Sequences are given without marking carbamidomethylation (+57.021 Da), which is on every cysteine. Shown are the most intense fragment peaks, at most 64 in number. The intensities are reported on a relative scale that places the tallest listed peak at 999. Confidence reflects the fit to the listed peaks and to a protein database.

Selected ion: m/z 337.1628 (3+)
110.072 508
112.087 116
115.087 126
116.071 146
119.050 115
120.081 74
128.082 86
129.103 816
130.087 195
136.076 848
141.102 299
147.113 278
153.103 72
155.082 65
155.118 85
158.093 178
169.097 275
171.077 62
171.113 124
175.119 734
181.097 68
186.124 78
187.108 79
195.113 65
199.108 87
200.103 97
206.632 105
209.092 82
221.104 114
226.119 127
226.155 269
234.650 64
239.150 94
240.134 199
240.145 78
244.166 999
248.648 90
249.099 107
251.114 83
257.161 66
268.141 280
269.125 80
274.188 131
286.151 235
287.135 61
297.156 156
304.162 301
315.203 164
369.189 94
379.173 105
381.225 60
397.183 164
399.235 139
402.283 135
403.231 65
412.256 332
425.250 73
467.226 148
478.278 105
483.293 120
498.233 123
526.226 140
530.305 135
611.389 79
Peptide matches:
1. QREEYER - highly likely
PTMs: none
Molecular formula: C41H64N14O16
Explained intensity: 28%
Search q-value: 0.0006
Species: Mus musculus
Observed mass: 1008.467 Da
Residues the ladder does not order: Q1-E4
Annotation:
112.087  Imm-R-17
136.076  Imm-Y
158.093  y1-17
175.119  y1
268.141  b2-17
286.151  y2-18
287.135  y2-17
304.162  y2
397.183  b3-17
467.226  y3
526.226  b4-17
Probably co-isolated: TPAQKAPAPK [z=3] - y1 147.113, b2 199.108, y2 244.166, y3 315.203, y4 412.256, y5 483.293, y6 611.389

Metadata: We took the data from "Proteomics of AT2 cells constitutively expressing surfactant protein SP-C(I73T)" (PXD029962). Source organism: Mus musculus. Proteomic comparison of isolated lung alveolar type 2 cells from postnatal day 21 mice. Mice carry the surfactant protein C I73T knock-in mutation, with or without AT2-specific Emc3 deletion, and are compared with controls. The aim is to see how Emc3 loss changes the proteome altered by the mutation. Sample conditions: strain: C57BL/6J; material: isolated lung alveolar type 2 cells; genotype: Sftpc I73T knock-in with Emc3 deletion in AT2 cells (I73T/CreERT;Emc3 flox/flox). Cleavage enzyme: trypsin. Note that the data were acquired on Q Exactive HF with HCD fragmentation.